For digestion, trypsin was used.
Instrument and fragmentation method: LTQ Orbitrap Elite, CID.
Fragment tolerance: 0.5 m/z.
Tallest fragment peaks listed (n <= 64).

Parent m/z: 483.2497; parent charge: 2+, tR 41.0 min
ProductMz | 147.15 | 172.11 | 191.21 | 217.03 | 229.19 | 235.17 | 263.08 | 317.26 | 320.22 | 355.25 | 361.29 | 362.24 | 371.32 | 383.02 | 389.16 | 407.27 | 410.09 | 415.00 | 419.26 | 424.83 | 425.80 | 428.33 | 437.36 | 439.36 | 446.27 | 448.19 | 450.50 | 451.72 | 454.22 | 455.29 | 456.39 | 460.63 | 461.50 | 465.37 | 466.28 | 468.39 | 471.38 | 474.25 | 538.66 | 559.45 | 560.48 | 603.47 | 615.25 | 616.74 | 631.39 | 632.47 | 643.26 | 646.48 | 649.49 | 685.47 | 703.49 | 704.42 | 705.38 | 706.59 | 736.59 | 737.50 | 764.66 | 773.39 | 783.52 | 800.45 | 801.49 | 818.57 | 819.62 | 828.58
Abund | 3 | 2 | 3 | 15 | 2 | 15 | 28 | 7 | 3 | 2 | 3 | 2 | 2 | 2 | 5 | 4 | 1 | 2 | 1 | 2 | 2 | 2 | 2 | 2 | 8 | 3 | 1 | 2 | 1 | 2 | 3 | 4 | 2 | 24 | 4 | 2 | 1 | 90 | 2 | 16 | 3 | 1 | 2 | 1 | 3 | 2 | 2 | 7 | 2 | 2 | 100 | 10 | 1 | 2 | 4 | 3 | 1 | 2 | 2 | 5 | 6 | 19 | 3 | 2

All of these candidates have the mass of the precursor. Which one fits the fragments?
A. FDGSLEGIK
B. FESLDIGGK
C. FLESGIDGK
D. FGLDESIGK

Final answer: A, FDGSLEGIK.

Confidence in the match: 99%
Matched peaks: 147.15 [y1], 235.17 [a2], 263.08 [b2], 317.26 [y3], 320.22 [b3], 389.16 [b4-18], 407.27 [b4], 446.27 [y4], 474.25 [precursor-18^2+], 559.45 [y5], 560.48 [y5 isotope], 631.39 [b6-18], 646.48 [y6], 685.47 [y7-18], 703.49 [y7], 704.42 [y7 isotope], 800.45 [y8-18], 818.57 [y8]